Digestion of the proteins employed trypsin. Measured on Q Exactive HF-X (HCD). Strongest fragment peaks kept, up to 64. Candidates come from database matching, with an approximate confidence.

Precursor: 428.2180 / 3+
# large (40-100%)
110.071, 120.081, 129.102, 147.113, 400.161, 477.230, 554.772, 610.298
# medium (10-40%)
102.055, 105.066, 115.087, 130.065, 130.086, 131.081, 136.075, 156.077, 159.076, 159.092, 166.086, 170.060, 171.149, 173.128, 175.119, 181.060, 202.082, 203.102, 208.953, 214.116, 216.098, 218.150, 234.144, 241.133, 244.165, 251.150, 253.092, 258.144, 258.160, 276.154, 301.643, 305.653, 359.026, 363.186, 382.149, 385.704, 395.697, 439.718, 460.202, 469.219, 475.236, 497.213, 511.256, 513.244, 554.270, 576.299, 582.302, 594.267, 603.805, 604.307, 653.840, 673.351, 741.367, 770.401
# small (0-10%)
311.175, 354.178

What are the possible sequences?
FDHIPPVNSEK, 0.99

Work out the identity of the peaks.
y1+ +K at 147.113 | y2+ +E at 276.154 | y3+ +S at 363.186 | y4+ +N at 477.230 | y5+ +V at 576.299 | y6+ +P at 673.351 | y7+ +P at 770.401 | y7++ at 385.704 | b3+ +FDH at 400.161 | b4+ +I at 513.244 | b5+ +P at 610.298 | b5++ at 305.653 | b6++ +P at 354.178 | y1-H2O+ at 129.102 | y1-NH3+ at 130.086 | y2-H2O+ at 258.144 | y4-NH3+ at 460.202 | b3-H2O+ at 382.149 | a5+ at 582.302 | int NS at 202.082 | int HI at 251.150 | int DH at 253.092 | Imm-E at 102.055 | Imm-H at 110.071 | Imm-F at 120.081